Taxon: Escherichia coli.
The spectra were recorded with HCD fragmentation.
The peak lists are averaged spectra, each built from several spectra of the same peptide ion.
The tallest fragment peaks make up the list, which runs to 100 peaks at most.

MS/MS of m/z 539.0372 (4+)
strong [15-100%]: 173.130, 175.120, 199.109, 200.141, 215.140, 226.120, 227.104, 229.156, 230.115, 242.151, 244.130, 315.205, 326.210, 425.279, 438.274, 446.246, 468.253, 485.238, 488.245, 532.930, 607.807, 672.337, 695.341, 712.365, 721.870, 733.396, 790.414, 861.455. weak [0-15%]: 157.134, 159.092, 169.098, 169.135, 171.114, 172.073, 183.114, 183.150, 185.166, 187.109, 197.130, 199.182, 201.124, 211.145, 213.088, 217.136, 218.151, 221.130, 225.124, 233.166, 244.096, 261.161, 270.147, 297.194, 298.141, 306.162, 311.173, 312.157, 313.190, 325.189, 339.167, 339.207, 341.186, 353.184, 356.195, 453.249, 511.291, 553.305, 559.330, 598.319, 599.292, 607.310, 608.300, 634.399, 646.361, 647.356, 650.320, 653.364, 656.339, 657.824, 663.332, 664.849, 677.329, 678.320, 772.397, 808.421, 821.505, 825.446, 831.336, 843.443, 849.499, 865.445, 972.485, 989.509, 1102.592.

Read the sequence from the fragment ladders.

The precursor appears at m/z 539.0372 with charge 4+; its neutral mass is 2152.120 Da.

Reading the y ions from the C-terminus, with water plus a proton (19.018) as the start:
y2 218.151: +199.133 = a gap that could be A + K
y3 315.205: +97.054 = P
y4 446.246: +131.041 = M
y5 559.330: +113.084 = L/I
y6 646.361: +87.031 = S
y7 733.396: +87.035 = S
y8 790.414: +57.018 = G
y9 861.455: +71.041 = A
y10 989.509: +128.054 = Q
y11 1102.592: +113.083 = L/I
MH+ exceeds the last y ion by 1050.53, corresponding to residues not identified by this step

b ladder, read from the N-terminal end, beginning with a proton (1.007):
b 242.151: +241.144 = a gap that could be L/I + Q
b 356.195: +114.044 = N
b 485.238: +129.043 = E
b 598.319: +113.081 = L/I
b 712.365: +114.046 = N
b 825.446: +113.081 = L/I

Joining the ladders at b 825.446 and y 1102.592: 226.10 = a gap that could be E + P

Reading, N- to C-terminus: (241.144 Da)NELNL(226.10 Da)LQAGSSLMP(199.133 Da) (unresolved stretches are given as masses). L = Leu or Ile.

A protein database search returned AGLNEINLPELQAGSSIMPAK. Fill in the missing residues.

Gap 241.144 -> AGL (241.143)
Gap 226.10 -> PE (226.095)
Gap 199.133 -> AK (199.132)
The whole peptide comes to 2152.120 Da, against 2152.120 measured.

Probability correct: 99%
Annotated peaks: 200.141 = y2-H2O | 201.124 = y2-NH3 | 218.151 = y2 | 242.151 = b3 | 297.194 = y3-H2O | 313.190 = internal-LQA | 315.205 = y3 | 325.189 = internal-NLP | 339.167 = b4-NH3 | 356.195 = b4 | 438.274 = internal-INLP | 446.246 = y4 | 468.253 = internal-PELQ | 485.238 = b5 | 559.330 = y5 | 598.319 = b6 | 607.807 = y12-NH3 2+ | 608.300 = y12-NH3 2+ isotope | 646.361 = y6 | 647.356 = y6 isotope | 656.339 = y13-NH3 2+ | 664.849 = y13 2+ | 695.341 = b7-NH3 | 712.365 = b7 | 733.396 = y7 | 772.397 = y8-H2O | 790.414 = y8 | 808.421 = b8-NH3 | 825.446 = b8 | 843.443 = y9-H2O | 861.455 = y9 | 972.485 = y10-NH3 | 989.509 = y10 | 1102.592 = y11